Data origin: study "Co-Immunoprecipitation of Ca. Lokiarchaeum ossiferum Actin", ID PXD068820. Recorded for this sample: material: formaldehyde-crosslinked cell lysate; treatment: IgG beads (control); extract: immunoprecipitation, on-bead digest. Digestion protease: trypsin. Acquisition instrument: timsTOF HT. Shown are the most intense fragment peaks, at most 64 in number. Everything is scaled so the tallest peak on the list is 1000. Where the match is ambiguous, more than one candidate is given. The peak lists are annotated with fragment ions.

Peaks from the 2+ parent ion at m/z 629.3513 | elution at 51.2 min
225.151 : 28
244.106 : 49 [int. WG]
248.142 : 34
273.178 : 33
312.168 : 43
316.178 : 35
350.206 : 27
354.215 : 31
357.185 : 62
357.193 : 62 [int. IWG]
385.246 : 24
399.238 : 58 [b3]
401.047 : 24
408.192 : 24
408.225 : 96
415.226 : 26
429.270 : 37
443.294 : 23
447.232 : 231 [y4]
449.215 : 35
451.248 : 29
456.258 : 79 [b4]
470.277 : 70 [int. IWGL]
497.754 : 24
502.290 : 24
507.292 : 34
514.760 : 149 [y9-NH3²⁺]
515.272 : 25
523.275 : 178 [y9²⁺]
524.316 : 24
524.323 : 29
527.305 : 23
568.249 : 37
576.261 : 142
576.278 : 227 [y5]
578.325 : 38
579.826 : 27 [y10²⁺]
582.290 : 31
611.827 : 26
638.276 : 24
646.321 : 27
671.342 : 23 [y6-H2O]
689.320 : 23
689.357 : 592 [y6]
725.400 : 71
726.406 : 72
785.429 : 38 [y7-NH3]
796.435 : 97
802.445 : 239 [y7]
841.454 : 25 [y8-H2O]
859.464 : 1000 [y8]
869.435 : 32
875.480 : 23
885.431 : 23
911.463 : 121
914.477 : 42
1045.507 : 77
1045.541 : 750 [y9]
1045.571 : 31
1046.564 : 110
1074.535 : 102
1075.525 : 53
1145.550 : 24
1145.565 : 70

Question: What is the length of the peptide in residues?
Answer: It has 11 residues.

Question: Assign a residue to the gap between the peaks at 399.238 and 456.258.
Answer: The spacing comes out at 57.020. That corresponds to glycine (G), residue mass 57.021.

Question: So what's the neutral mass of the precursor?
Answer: Mass (neutral) 1256.688 Da, computed as (m/z − 1.00728) × 2.

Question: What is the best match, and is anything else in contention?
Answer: VIWGLLESNAR
Chance of being right: 0.99

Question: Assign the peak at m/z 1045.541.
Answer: Peak m/z 1045.541 -> y9: the last 9 residues (WGLLESNAR), charge 1+.

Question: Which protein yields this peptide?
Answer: threonine--tRNA ligase (NEF87_001418, A0ABY6HNP2), residues 536 to 546.

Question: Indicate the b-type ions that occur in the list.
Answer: b3 and b4.

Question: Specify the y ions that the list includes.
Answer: y4, y5, y6, y7, y8, y9 and y10.